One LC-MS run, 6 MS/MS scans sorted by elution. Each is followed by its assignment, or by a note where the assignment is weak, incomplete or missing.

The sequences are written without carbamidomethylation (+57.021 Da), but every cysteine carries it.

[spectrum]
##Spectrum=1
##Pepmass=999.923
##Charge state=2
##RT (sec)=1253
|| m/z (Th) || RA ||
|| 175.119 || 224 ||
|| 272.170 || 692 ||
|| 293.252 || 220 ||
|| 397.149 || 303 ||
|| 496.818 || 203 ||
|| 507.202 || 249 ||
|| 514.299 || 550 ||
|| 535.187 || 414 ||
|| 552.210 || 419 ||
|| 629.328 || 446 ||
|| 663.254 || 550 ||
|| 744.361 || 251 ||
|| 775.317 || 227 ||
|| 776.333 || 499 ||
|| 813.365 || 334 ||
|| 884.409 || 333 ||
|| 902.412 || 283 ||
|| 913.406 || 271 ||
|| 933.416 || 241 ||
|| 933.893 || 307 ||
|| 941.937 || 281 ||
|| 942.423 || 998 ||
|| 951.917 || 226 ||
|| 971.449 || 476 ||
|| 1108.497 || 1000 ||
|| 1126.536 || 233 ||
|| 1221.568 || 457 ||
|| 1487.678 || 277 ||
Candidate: QGGGDHQIHSAS(+79.97)DDEIPR (0.60) / QGGGDHQIHS(+79.97)ASDDEIPR (0.40)
The doubt is over which residue is modified.
Neutral mass: 1997.831 Da
Assigned peaks under the best match: 175.119 y1, 272.170 y2, 397.149 b5-H2O, 514.299 y4, 535.187 b6-NH3, 552.210 b6, 629.328 y5, 663.254 b7-NH3, 744.361 y6, 776.333 b8-NH3, 813.365 y7-H3PO4, 884.409 y8-H3PO4, 913.406 b9-NH3, 971.449 y9-H3PO4, 1108.497 y10-H3PO4, 1221.568 y11-H3PO4

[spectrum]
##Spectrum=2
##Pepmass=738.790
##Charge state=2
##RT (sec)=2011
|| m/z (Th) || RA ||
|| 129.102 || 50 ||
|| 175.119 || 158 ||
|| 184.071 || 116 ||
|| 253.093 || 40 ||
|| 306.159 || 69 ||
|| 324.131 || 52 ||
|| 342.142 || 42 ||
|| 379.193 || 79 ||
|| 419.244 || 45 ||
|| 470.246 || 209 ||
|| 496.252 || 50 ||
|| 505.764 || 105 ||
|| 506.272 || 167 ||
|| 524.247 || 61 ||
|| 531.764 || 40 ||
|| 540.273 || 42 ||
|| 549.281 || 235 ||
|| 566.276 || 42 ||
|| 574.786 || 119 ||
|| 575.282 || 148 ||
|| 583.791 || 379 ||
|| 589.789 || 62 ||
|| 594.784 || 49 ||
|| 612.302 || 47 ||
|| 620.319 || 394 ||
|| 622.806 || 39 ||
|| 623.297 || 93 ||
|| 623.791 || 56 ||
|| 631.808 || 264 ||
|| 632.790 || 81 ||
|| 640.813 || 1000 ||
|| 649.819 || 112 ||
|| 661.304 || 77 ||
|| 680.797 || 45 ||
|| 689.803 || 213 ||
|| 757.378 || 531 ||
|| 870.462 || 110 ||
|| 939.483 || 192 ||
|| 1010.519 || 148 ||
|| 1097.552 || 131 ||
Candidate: GGS(+79.97)SAS(+79.97)LHNSLMR (0.99)
Intensity explained: 50%; Source protein: Sodium/potassium/calcium exchanger 2 (Slc24a2, Q8BUN9); Protein's organism: Mus musculus; Neutral mass: 1475.565 Da
Assigned peaks: 175.119 y1, 184.071 b3-H3PO4, 306.159 y2, 342.142 b5-H3PO4, 379.193 y6^2+, 419.244 y3, 470.246 y8-H3PO4^2+, 505.764 y9-H3PO4^2+, 506.272 y4, 549.281 y10-H3PO4^2+, 620.319 y5, 689.803 prec-H3PO4^2+, 757.378 y6, 870.462 y7, 939.483 y8-H3PO4, 1010.519 y9-H3PO4, 1097.552 y10-H3PO4

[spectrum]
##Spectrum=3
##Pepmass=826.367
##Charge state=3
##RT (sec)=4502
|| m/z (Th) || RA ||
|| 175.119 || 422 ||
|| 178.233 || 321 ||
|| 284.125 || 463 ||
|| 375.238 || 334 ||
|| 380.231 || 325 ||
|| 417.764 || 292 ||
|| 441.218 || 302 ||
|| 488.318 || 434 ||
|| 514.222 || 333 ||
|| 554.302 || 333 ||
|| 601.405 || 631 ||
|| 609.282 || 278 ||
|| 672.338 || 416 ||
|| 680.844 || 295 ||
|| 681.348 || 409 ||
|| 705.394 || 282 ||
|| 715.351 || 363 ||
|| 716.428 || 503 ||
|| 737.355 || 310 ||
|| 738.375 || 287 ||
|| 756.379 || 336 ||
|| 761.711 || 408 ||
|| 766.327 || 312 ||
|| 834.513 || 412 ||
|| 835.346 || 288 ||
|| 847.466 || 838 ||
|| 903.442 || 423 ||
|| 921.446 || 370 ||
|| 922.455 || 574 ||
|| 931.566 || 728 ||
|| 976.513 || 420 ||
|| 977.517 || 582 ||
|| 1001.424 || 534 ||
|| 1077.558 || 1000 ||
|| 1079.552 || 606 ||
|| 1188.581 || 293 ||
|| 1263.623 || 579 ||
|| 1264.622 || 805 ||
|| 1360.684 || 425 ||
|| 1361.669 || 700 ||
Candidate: SRQS(+79.97)LNS(+79.97)PSPGETEMDLLVTR (0.50) / S(+79.97)RQSLNS(+79.97)PSPGETEMDLLVTR (0.30) / SRQS(+79.97)LNSPS(+79.97)PGETEMDLLVTR (0.10) / S(+79.97)RQSLNSPS(+79.97)PGETEMDLLVTR (0.10)
The doubt is over which residue is modified.
Neutral mass: 2476.079 Da
Assigned peaks under the best match: 175.119 y1, 284.125 internal PGE, 375.238 y3, 441.218 b4-H3PO4, 488.318 y4, 554.302 b5-H3PO4, 601.405 y5, 672.338 y12-NH3^2+, 680.844 y12^2+, 681.348 y12^2+ iso1, 715.351 y13-H2O^2+, 716.428 y6, 766.327 b6, 835.346 b7-H3PO4, 847.466 y7, 976.513 y8, 1077.558 y9, 1188.581 y10-H2O, 1263.623 y11, 1264.622 y11 iso1, 1360.684 y12

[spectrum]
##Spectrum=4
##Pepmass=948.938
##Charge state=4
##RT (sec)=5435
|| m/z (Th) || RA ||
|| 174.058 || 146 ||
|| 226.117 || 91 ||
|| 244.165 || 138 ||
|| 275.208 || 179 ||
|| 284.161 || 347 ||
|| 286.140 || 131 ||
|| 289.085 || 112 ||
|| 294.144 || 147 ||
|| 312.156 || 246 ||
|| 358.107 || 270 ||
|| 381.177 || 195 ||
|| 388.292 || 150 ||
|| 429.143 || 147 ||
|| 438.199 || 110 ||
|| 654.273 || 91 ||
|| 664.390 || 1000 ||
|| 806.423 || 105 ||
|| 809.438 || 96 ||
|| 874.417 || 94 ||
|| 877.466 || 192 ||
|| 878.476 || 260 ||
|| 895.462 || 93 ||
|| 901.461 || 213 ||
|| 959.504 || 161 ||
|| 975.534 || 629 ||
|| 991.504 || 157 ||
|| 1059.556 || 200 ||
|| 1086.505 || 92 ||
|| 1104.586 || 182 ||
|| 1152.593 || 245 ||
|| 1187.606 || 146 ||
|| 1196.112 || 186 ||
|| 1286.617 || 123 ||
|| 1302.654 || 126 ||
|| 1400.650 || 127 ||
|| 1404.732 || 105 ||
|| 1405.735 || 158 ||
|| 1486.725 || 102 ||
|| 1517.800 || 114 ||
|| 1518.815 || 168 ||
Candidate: (+42.01)-MDS(+79.97)ASQDINLNSPNKGVLSDFM(+15.99)TDVPVDPGVVHR (0.25) / (+42.01)-MDSASQDINLNS(+79.97)PNKGVLSDFM(+15.99)TDVPVDPGVVHR (0.20) / (+42.01)-MDSASQDINLNSPNKGVLS(+79.97)DFM(+15.99)TDVPVDPGVVHR (0.05)
The doubt is over which residue is modified.
Neutral mass: 3791.723 Da
Assigned peaks under the best match: 174.058 b1, 289.085 b2, 312.156 internal DVP, 358.107 b3-H3PO4, 429.143 b4-H3PO4, 664.390 y6, 878.476 y8, 975.534 y9

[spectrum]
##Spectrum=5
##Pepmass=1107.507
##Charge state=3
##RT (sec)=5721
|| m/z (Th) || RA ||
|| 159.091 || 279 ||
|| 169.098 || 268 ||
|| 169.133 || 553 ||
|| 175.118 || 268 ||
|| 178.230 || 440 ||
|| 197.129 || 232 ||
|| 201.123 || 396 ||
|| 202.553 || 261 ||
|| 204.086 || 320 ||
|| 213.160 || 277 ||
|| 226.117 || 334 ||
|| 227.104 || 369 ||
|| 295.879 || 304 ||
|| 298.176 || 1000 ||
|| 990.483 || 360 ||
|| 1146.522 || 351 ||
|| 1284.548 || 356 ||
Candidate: none found
Neutral mass: 3319.499 Da

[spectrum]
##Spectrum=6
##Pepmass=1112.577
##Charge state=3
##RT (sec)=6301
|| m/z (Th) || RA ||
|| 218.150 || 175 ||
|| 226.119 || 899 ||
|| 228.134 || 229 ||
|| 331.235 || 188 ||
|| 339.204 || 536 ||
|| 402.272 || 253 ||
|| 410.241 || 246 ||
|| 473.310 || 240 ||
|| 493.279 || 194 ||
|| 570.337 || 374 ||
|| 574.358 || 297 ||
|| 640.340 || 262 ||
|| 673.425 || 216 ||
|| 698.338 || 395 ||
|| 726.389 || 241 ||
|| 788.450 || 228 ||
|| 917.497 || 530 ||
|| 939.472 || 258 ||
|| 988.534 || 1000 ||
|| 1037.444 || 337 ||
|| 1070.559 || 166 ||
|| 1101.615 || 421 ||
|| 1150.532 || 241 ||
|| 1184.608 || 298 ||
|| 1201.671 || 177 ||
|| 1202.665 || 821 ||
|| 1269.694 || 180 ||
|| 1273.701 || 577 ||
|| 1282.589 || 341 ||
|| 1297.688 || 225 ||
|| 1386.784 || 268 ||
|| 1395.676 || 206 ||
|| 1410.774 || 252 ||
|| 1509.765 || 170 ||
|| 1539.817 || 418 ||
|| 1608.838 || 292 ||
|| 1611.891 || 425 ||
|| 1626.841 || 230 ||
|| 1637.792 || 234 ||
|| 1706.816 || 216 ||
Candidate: RLSNVSSS(+79.97)GSINLLESPQLATLAEDVTAALAK (0.35) / RLSNVSS(+79.97)SGSINLLESPQLATLAEDVTAALAK (0.35) / RLSNVS(+79.97)SSGSINLLESPQLATLAEDVTAALAK (0.20) / RLSNVSSSGS(+79.97)INLLESPQLATLAEDVTAALAK (0.05)
The doubt is over which residue is modified.
Source protein: Microtubule-associated protein 2 (Map2, P20357); Protein's organism: Mus musculus; Neutral mass: 3334.709 Da
Assigned peaks under the best match: 218.150 y2, 226.119 internal PQ, 228.134 internal IN, 331.235 y3, 339.204 internal PQL, 402.272 y4, 410.241 internal PQLA, 473.310 y5, 570.337 b5, 574.358 y6, 640.340 b6-NH3, 673.425 y7, 698.338 b13^2+, 726.389 b7-H2O, 788.450 y8, 917.497 y9, 988.534 y10, 1037.444 b10-H2O, 1070.559 b11-H3PO4, 1101.615 y11, 1150.532 b11-H2O, 1184.608 b12-H3PO4, 1202.665 y12, 1273.701 y13, 1282.589 b12, 1297.688 b13-H3PO4, 1386.784 y14, 1395.676 b13, 1410.774 b14-H3PO4, 1539.817 b15-H3PO4, 1611.891 y16, 1626.841 b16-H3PO4, 1637.792 b15, 1706.816 b16-H2O

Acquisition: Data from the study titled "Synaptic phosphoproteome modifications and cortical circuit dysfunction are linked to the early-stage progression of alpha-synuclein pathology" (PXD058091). Organism: Mus musculus. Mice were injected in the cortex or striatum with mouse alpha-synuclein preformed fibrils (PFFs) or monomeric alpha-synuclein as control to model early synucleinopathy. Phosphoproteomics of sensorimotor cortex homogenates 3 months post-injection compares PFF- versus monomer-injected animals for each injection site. Sample conditions: strain: C57; material: sensorimotor cortex homogenate; treatment: alpha-synuclein preformed fibrils; time: 3 months post-injection; extract: phosphopeptide enrichment (PolyMAC). The digest was prepared with trypsin. Acquisition details: instrument Orbitrap Fusion Lumos, fragmentation HCD.